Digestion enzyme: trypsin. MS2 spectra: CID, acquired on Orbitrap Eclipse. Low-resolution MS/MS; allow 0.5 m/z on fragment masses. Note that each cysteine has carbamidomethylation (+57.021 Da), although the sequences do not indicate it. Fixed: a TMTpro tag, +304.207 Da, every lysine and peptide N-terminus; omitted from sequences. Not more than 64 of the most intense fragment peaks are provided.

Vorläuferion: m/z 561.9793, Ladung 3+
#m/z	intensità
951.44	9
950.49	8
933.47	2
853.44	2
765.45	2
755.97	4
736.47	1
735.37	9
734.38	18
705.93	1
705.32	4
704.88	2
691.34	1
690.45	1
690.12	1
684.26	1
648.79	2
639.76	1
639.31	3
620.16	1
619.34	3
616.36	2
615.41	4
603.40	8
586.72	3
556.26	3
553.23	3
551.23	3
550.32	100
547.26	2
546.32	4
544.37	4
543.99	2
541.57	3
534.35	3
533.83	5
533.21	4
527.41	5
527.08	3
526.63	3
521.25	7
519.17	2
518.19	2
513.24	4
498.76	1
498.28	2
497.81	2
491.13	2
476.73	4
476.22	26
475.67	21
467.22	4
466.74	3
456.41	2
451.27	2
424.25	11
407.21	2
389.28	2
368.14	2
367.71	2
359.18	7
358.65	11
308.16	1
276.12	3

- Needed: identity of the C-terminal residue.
  Arginine, symbol R.

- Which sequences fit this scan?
  1) VAASTPYATELTR - high

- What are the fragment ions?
  276.12 = y2, 476.22 = y8^2, 497.81 = b7^2, 546.32 = b3, 547.26 = b3 isotope, 615.41 = b4-H2O, 616.36 = b4-H2O isotope, 619.34 = y5, 620.16 = y5 isotope, 734.38 = b5, 735.37 = b5 isotope, 950.49 = y8

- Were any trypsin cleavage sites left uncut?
  Missed sites: 0.

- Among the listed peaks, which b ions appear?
  b3, b5 and b7.

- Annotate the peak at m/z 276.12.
  m/z 276.12 is assigned as y2, that is, the last 2 residues (TR), charge 1+.

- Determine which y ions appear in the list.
  y2, y5 and y8.